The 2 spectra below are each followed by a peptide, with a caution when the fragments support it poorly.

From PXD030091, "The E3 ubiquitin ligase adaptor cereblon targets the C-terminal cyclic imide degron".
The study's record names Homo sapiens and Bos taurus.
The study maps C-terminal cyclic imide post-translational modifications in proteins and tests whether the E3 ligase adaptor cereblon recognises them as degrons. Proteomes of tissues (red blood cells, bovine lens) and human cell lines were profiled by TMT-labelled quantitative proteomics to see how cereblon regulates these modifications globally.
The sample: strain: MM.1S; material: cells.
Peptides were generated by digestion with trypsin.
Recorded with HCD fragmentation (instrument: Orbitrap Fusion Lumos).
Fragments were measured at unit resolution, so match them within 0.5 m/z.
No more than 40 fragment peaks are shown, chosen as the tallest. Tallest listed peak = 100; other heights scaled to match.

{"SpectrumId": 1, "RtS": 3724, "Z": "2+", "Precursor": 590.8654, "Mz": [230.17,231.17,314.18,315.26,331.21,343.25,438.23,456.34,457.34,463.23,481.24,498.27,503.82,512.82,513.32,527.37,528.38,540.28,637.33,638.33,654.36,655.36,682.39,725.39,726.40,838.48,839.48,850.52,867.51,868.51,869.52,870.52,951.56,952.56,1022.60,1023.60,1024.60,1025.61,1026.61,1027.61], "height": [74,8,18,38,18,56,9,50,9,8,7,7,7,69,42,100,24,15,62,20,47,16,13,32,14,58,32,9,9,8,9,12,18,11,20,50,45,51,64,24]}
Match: [TMT6plex]-TPLALSPPR
Posterior probability: 50%
Next best: none of these (confidence 50%)
Peaks accounted for:
331.21 b1
438.23 y4-H2O
456.34 y4
457.34 y4 M+1
513.32 a3
725.39 b5
726.40 b5 M+1
850.52 y8

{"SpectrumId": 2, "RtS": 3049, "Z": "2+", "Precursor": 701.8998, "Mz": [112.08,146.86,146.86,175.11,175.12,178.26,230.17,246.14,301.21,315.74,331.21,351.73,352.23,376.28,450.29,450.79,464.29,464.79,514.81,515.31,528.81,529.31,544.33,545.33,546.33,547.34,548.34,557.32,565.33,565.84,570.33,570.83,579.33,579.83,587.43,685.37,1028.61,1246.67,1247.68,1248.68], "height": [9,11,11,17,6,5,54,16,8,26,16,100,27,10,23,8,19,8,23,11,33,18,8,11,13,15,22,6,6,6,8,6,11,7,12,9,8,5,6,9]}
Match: [TMT6plex]-TVTVMLEPAGR
Posterior probability: 90%
Peaks accounted for:
175.11 y1
331.21 b1
529.31 y5